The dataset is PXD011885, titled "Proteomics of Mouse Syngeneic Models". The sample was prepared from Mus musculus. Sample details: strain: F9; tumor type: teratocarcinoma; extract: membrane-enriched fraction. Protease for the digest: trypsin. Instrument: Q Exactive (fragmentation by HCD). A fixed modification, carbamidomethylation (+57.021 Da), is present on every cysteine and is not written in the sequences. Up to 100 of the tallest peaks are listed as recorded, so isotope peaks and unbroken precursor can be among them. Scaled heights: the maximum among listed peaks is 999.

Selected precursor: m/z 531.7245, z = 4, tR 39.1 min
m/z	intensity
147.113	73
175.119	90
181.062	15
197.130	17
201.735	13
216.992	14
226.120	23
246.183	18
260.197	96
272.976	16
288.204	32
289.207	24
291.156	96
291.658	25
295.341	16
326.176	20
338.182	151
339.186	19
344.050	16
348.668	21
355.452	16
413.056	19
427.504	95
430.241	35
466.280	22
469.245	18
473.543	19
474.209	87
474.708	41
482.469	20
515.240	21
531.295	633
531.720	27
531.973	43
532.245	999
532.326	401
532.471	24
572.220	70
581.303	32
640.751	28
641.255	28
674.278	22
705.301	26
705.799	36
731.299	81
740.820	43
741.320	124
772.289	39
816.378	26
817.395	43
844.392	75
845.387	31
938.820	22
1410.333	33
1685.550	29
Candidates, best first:
* DDDRTAGIHGDCDDDKYR (0.99)
PTMs: only the fixed ones
Molecular formula: C83H126N28O36S
Theoretical neutral mass: 2122.8610 Da
Mass error: +3.7 ppm
Explained intensity: 24%
Cleavages seen: 10 of 17
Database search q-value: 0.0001
Ion assignments: 175.119 -> y1 | 338.182 -> y2 | 466.280 -> y3 | 581.303 -> y4 | 291.156 -> y4^2 | 348.668 -> y5^2 | 572.220 -> y9^2 | 640.751 -> y10^2 | 427.504 -> y10^3 | 474.209 -> y16^4 | 674.278 -> b6 | 731.299 -> b7 | 772.289 -> b14^2 | 531.720 -> parent^4 | 291.658 -> y4^2 isotope | 339.186 -> y2 isotope | 531.973 -> parent^4 isotope | 641.255 -> y10^2 isotope